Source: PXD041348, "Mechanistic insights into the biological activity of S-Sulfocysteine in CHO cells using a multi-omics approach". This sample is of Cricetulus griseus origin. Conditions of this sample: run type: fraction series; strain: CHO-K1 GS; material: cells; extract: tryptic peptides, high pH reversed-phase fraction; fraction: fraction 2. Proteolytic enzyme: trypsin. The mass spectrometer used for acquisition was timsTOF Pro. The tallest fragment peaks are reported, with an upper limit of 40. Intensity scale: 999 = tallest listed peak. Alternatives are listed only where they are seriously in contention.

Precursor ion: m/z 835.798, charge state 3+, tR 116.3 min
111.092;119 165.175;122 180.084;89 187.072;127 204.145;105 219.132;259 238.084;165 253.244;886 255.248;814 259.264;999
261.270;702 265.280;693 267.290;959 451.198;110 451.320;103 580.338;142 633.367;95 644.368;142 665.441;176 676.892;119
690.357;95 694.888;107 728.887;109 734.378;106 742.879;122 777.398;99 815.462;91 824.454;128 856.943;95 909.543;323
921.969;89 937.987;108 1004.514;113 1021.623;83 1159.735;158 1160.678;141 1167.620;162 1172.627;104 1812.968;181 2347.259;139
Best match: (+304.21)-AAQDSVQLTEHLDQLTK(+304.21)
Chance of being right: 90%
Mods: a TMTpro tag on the N-terminus and a TMTpro tag on K17
Calculated mass: 2504.3732 Da
Share of listed intensity explained: 13%
Backbone bonds with an ion: 9 of 16
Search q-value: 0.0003
Protein: Niban apoptosis regulator 1 (Niban1, G3H9S0)
Location: 381-397
Measured neutral mass: 2504.372 Da
Stretches of unproven order: A1-S5, E10-H11, L12-D13, L15-T16
Fragment annotation: 451.32 is y1+, 644.37 is y8++, 665.44 is y3+, 694.89 is y9++, 734.38 is b11-NH3++, 742.88 is b11++, 777.40 is b5+, 815.46 is y11++, 856.94 is b13++, 1004.51 is b7+, 1021.62 is y6+